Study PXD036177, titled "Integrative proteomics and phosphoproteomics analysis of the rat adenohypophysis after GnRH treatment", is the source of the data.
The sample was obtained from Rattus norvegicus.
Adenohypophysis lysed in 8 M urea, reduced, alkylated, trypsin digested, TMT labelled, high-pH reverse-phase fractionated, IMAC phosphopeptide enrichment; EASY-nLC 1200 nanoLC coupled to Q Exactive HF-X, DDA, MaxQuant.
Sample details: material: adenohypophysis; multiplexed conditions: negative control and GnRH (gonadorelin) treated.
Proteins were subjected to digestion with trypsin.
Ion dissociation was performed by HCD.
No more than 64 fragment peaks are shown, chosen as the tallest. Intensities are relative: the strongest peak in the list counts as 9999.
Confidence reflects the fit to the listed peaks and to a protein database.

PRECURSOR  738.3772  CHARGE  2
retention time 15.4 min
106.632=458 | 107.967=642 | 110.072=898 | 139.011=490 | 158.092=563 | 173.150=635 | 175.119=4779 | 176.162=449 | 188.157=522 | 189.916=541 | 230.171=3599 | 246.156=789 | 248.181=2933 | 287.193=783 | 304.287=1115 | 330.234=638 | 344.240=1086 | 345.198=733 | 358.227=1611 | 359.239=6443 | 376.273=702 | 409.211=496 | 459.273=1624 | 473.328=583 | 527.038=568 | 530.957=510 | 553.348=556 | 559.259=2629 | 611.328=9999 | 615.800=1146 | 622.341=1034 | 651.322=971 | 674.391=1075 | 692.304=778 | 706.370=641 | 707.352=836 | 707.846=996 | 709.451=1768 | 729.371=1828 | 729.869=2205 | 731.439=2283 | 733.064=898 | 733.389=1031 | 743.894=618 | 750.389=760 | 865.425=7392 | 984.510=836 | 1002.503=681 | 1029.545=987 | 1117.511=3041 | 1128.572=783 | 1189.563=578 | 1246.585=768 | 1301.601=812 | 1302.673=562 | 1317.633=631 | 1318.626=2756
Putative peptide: (+229.16)-GATYGADHDLAR
Confidence: 0.99
Modified residues: a TMT 6/10/11-plex tag on the N-terminus
Formula: C60[13C]4H99N18[15N]O21
Calculated mass: 1474.7367 Da
Intensity explained: 62%
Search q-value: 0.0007
Precursor neutral mass: 1474.740 Da
Assignments:
- H immonium, 110.072
- y1-NH3, 158.092
- y1, 175.119
- cleaved tag, 230.171
- y2, 246.156
- b1, 287.193
- a2, 330.234
- b2, 358.227
- y3, 359.239
- b3, 459.273
- b9++, 559.259
- y5, 611.328
- b10++, 615.800
- b4, 622.341
- b11++, 651.322
- precursor-H2O++, 729.371
- precursor-NH3++, 729.869
- b6, 750.389
- b7, 865.425
- b9, 1117.511
- y11, 1189.563